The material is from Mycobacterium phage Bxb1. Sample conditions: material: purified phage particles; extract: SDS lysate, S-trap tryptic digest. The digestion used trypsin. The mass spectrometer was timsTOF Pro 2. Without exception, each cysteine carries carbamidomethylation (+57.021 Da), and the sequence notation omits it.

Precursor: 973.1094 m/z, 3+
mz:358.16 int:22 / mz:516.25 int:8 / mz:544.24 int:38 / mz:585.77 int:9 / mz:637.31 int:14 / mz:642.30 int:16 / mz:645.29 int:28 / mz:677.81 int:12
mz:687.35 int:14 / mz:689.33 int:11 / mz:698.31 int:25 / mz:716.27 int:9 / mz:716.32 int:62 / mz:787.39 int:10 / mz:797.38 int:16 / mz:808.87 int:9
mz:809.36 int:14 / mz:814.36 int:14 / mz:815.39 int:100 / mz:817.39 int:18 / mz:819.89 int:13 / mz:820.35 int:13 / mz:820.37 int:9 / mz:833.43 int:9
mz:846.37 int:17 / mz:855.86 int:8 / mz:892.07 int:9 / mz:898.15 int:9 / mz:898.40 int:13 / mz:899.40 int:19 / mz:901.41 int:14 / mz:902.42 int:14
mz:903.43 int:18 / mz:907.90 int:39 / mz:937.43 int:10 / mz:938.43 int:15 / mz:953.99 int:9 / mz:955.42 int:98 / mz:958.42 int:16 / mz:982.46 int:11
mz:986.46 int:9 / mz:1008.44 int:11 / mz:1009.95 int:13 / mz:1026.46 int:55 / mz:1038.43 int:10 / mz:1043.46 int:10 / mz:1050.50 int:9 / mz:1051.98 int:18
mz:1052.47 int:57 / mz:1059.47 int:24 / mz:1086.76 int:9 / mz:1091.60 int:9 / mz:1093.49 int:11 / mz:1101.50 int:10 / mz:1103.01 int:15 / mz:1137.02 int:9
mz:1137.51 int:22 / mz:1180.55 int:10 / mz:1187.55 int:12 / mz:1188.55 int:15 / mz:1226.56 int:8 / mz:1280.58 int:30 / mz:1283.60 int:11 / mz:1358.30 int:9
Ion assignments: y(5) at 637.31, y(7) at 898.40, y(8) at 955.42, y(9) at 1026.46, y(11) at 1226.56, y(12) at 1283.60, y(12)++ at 642.30, y(13)++ at 677.81, y(16)++ at 814.36, y(19)++ at 1008.44, y(20)++ at 1051.98, y(21)++ at 1101.50, y(22)++ at 1137.02, y(23)++ at 1187.55, y(24)++ at 1280.58, b(3) at 358.16, b(4) at 544.24, b(5) at 645.29, b(6) at 716.32, b(7) at 815.39, b(8) at 902.42, y(20)-NH3++ at 1043.46, b(6)-H2O at 698.31, b(7)-H2O at 797.38, a(7) at 787.39, y(22)++ iso1 at 1137.51
Top candidate: DLEWTAVSTTWSDAAGSLAGNM[+15.9949]EDFVK (99%)
Mods: oxidation on M22
Theoretical neutral mass: 2916.3124 Da
Precursor mass error: -2.1 ppm
Cleavages seen: 14 of 26
Taxon: Mycobacterium phage
Measured neutral mass: 2916.306 Da
Order not shown by the fragments: D1-E3, T9-W11, S12-A14, S17-L18, N21-M22, E23-K27